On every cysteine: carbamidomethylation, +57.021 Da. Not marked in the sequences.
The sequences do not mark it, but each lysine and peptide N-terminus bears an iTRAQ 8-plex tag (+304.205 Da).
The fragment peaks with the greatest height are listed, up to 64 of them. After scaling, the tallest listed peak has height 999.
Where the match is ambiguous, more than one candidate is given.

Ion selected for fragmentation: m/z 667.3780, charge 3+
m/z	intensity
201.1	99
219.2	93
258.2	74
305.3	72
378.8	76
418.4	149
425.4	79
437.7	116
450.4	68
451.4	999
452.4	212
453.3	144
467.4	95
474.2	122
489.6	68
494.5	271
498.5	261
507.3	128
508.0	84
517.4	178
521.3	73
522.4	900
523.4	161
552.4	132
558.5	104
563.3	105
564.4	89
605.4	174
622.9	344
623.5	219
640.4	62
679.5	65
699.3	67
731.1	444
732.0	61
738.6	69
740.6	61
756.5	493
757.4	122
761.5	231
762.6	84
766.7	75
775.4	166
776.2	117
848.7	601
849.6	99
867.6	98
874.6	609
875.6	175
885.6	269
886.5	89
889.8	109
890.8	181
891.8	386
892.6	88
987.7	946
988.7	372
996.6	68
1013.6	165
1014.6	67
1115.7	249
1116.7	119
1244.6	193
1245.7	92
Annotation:
451.4: y_1
987.7: b_6
522.4: y_2
874.6: b_5
756.5: y_4
731.1: b_10-H2O 2+
988.7: b_6 M+1
622.9: b_8 2+
494.5: b_6 2+
885.6: y_5
498.5: y_6-H2O 2+
1115.7: b_7
761.5: b_4
452.4: y_1 M+1
1244.6: b_8
517.4: b_2
875.6: b_5 M+1
775.4: b_11 2+
1013.6: y_6
523.4: y_2 M+1
418.4: b_1
507.3: y_6 2+
757.4: y_4 M+1
1116.7: b_7 M+1
558.5: b_7 2+
1245.7: b_8 M+1
886.5: y_5 M+1
762.6: b_4 M+1
378.8: y_4 2+
766.7: b_11-H2O 2+
996.6: y_6-NH3
1014.6: y_6 M+1
Possible identities:
* LVEDLIQESM(ox)AK (high)
Modifications: oxidation on M10
Chemical formula: C73[13C]14H150N20[15N]2O28S
Precursor mass error: +0.0 ppm
Share of listed intensity explained: 69%
Backbone bonds with an ion: 9 of 11
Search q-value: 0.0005
From protein: DnaJ (Hsp40) homolog, subfamily C, member 28 (Dnajc28, A0A8I6ACY5)
Location: 201-212

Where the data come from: The biological source of the sample is Rattus rattus. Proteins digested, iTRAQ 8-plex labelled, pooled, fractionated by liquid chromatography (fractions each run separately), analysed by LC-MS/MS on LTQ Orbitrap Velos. Sample conditions: material: INS-1E insulinoma cells; strain: INS-1E. Enzymatic digestion was performed using trypsin. Spectra from LTQ Orbitrap Velos, fragmentation method CID. Expect fragment mass errors of up to 0.5 m/z.